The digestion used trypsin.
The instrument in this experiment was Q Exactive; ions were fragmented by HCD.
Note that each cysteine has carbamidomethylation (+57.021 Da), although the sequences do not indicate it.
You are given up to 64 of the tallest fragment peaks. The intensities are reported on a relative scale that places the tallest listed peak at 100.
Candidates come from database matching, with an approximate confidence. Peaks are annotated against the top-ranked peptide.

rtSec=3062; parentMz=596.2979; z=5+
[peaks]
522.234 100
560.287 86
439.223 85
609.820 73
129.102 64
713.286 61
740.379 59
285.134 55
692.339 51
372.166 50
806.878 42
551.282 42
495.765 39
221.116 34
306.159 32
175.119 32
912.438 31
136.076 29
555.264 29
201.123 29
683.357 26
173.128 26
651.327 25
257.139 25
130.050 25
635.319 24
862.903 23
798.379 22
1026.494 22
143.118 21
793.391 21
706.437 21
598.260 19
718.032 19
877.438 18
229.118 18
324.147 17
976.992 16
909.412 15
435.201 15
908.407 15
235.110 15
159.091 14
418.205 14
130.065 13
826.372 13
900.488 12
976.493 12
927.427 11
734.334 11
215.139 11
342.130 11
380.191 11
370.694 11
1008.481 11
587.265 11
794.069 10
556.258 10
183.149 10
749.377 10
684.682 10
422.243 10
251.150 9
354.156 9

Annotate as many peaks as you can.
175.119 y1 +R
418.205 y3 +NE
555.264 y4 +H
683.357 y5 +K
740.379 y6 +G
370.694 y6^2+
877.438 y7 +H
439.223 y7^2+
495.765 y8^2+ +I
560.287 y9^2+ +E
609.820 y10^2+ +V
798.379 y13^2+ +DDF
862.903 y14^2+ +Q[+0.9840]
912.438 y15^2+ +V
976.493 y16^2+ +K
651.327 y16^3+
718.032 y18^3+ +TV
794.069 y20^3+ +DL
285.134 b2 +HF
372.166 b3 +S
598.260 b5 +PE
713.286 b6 +D
826.372 b7 +L
927.427 b8 +T
1026.494 b9 +V
806.878 b14^2+
551.282 y9-H2O^2+
354.156 b3-H2O
909.412 b8-H2O
1008.481 b9-H2O
257.139 a2
173.128 internal TV-CO
201.123 internal TV
215.139 internal LT
229.118 internal DL
235.110 internal FS
251.150 internal IH
342.130 internal PED
380.191 internal EIH
556.258 internal PEDLT
976.992 y16^2+ isotope

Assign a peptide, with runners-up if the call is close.
HFSPEDLTVKVQ[+0.9840]DDFVEIHGKHNER
How sure: very strong, 99%

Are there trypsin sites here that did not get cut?
The count is 2, after K10 and K21.